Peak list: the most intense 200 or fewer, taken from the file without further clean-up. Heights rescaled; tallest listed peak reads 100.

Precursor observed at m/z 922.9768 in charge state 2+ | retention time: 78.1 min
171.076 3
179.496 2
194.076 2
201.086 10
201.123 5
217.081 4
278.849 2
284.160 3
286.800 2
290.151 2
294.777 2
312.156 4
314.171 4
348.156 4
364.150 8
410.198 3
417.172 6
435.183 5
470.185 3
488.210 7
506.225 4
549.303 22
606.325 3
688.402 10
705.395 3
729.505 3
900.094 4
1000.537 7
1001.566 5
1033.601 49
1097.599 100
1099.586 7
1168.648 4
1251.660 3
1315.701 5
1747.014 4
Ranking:
1) AEISEFAPPNTPVVM[Oxidation]VK (confidence 90%)
PTMs: oxidation on M15 | Calculated mass: 1843.9390 Da | Error: +0.0 ppm | Bond coverage: 7 of 16 | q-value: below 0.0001 | Source protein: Protocadherin Fat 1 (FAT1, Q14517)
Explained peaks: 201.086 b(2), 201.123 int. IS, 217.081 int. SE, 314.171 b(3), 348.156 int. EFA, 364.150 int. SEF, 410.198 int. PPNT, 435.183 int. SEFA, 549.303 y(10)(2+), 606.325 int. PPNTPV, 688.402 y(6), 1000.537 y(9), 1033.601 y(10)-CH4SO, 1097.599 y(10), 1168.648 y(11), 1315.701 y(12)

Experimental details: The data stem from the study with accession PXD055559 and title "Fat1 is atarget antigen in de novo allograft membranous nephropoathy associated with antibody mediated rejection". Sample: Homo sapiens. Sample details: material: kidney allograft glomeruli (laser-microdissected, FFPE). The proteins were cleaved with trypsin. Spectra were acquired on Q Exactive.